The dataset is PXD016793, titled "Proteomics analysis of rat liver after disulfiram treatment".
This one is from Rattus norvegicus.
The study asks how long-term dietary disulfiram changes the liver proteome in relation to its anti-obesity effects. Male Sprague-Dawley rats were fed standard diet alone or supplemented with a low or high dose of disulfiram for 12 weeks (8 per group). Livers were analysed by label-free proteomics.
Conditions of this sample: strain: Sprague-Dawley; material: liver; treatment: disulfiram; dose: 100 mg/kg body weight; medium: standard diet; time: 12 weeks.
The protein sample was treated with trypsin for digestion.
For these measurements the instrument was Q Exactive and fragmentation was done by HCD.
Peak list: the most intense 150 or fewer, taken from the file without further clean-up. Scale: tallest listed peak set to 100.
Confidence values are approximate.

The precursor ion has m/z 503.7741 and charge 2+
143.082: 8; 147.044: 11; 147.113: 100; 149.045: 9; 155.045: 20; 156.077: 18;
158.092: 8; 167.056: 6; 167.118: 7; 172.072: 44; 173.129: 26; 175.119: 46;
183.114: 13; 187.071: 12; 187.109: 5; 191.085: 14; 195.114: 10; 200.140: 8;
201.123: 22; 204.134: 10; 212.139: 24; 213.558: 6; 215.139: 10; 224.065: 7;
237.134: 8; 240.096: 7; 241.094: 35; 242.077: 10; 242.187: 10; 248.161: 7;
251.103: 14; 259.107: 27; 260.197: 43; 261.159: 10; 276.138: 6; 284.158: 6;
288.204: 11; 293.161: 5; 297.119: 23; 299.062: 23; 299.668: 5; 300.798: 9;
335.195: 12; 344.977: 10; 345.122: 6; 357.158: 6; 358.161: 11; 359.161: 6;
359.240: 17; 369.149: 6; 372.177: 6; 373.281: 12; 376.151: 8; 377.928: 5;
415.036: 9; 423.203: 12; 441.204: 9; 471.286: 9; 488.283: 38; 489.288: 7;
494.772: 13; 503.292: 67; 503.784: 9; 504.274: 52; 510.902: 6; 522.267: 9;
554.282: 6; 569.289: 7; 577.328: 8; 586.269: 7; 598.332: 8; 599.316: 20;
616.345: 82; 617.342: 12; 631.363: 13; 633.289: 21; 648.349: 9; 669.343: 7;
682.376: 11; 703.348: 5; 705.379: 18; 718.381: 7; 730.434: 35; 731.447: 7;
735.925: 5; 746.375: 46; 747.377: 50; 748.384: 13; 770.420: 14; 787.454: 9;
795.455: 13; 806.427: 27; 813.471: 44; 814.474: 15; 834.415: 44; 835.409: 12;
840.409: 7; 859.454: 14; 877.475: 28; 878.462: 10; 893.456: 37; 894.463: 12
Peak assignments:
y1 +K	147.113
y2 +T	248.161
y3 +S	335.195
y6 +AEL	648.349
y7 +G	705.379
y8 +T	806.427
y9 +S	893.456
b2 +IS	201.123
b2-H2O	183.114
b3-H2O	284.158
a2	173.129
parent-H2O²⁺	494.772
y9+i	894.463
Ranking: {"ISTGAELSTK": "confident, 99%"}
Mods: none | Elemental formula: C42H75N11O17 | Calculated mass: 1005.5342 Da | Precursor error: -0.6 ppm | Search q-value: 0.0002 | Neutral mass: 1005.534 Da
Probably mixed in: GNSMQEALR (2+), giving b2 172.072, y1 175.119, y2 288.204, y3 359.240, y4 488.283, y5 616.345, y6 747.377, y7 834.415